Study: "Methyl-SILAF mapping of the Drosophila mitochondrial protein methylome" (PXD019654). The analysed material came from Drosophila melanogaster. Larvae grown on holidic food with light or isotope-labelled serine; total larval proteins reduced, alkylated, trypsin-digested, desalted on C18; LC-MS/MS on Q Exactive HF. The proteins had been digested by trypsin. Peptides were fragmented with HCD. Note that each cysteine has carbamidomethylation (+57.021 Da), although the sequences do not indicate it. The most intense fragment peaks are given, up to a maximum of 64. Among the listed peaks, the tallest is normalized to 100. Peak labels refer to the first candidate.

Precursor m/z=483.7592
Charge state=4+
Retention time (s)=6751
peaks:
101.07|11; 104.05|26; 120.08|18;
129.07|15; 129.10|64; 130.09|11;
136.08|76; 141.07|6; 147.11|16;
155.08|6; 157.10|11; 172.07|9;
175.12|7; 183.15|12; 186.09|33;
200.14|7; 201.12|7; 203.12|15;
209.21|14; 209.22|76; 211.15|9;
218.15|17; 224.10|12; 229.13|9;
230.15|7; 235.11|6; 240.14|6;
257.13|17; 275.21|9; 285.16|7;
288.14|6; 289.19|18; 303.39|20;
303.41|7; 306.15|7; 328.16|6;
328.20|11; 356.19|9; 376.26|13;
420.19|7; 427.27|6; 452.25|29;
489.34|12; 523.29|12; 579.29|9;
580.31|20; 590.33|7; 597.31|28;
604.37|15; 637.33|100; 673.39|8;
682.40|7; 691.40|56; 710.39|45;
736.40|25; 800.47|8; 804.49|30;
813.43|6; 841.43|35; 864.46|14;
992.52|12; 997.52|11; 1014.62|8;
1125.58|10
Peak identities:
147.11,y1
218.15,y2
289.19,y3
452.25,y4
523.29,y5
580.31,y6
637.33,y7
736.40,y8
864.46,y10
992.52,y12
200.14,b2
597.31,b5
710.39,b6
841.43,b7
997.52,b9
1125.58,b11
129.10,y1-H2O
130.09,y1-NH3
201.12,y2-NH3
579.29,b5-H2O
682.40,a6
813.43,a7
101.07,internal-GA-CO
129.07,internal-GA
157.10,internal-VG
186.09,internal-GAG
235.11,internal-FS
257.13,internal-GAGA
285.16,internal-VGAG
288.14,internal-MVG
306.15,internal-AFS
104.05,M immonium
120.08,F immonium
136.08,Y immonium
Top candidate: KAFSYLMVGAGAVGGAYAAK (confidence 99%)
PTMs: none; Molecular formula: C89H138N22O24S; Precursor mass error: +5.3 ppm; Matched intensity: 64%; Backbone bonds with an ion: 16 of 19; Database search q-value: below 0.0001; Order not shown by the fragments: K1-A2, F3-Y5